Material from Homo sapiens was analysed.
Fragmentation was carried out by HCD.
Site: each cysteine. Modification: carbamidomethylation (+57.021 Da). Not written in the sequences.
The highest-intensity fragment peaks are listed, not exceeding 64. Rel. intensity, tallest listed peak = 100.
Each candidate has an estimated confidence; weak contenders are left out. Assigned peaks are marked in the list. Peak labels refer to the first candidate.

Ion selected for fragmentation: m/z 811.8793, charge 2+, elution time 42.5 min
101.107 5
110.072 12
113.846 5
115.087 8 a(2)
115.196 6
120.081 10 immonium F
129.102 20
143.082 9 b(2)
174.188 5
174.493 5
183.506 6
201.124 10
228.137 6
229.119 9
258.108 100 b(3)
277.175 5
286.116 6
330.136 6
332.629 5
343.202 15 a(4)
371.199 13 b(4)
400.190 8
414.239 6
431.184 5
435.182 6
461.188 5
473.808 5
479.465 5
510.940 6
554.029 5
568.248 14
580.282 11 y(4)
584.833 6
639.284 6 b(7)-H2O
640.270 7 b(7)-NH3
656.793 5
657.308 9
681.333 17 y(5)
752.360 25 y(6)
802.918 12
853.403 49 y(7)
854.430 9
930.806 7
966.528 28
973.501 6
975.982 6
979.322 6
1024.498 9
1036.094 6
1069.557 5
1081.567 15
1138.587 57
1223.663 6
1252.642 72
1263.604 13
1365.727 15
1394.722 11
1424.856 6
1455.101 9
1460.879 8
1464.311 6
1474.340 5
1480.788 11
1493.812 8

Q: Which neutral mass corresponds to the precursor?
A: Multiplying (m/z − 1.00728) by 2 gives a neutral mass of 1621.744 Da.

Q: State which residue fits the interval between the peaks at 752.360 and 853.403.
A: The observed gap, 101.043, agrees with the residue mass of threonine (T), 101.048.

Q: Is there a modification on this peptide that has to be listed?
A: None to report.

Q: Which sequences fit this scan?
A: AADLNGDLTATREEF
Confidence: highly likely

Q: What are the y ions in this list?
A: y4, y5, y6 and y7.

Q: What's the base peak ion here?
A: The ion b(3) accounts for m/z 258.108: the first 3 residues (AAD), charge 1+.